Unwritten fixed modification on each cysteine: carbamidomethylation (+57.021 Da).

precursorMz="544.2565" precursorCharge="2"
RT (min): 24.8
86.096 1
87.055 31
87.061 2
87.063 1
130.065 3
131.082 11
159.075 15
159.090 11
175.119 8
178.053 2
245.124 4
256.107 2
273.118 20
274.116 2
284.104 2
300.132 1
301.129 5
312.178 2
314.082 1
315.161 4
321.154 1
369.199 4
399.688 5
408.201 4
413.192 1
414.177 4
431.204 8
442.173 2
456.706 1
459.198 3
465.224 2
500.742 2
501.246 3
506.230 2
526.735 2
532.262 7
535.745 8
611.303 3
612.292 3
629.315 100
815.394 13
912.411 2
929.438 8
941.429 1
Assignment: SANWPYGHR
Confidence: very high, 99%
Other contenders: none found
PTMs: none | Chemical formula: C49H66N16O13 | Theoretical neutral mass: 1086.4995 Da | Error: -1.0 ppm | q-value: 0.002 | From protein: Lysyl oxidase homolog 3 (LOXL3, P58215)
Ion assignments:
  175.119 y1
  312.178 y2
  369.199 y3
  532.262 y4
  629.315 y5
  315.161 y5^2+
  815.394 y6
  408.201 y6^2+
  929.438 y7
  465.224 y7^2+
  500.742 y8^2+
  159.075 b2
  273.118 b3
  459.198 b4
  612.292 y5-NH3
  399.688 y6-NH3^2+
  912.411 y7-NH3
  456.706 y7-NH3^2+
  442.173 b4-NH3
  131.082 a2
  245.124 a3
  431.204 a4
  535.745 p-NH3^2+
  301.129 int NW
  87.055 imm N
  159.090 imm W

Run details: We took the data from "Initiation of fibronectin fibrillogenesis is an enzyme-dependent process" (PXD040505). The sample comes from Homo sapiens. Proteins reduced with DTT, alkylated with iodoacetamide, trypsin digested in solution or in gel; C18 desalting; reverse-phase nanoLC on a Reprosil capillary; Q Exactive Plus or HF, positive mode, top 10 or top 18 HCD; MaxQuant or Andromeda search with lysine oxidation as a variable modification. Digestion protease: trypsin. Spectra were acquired by HCD fragmentation.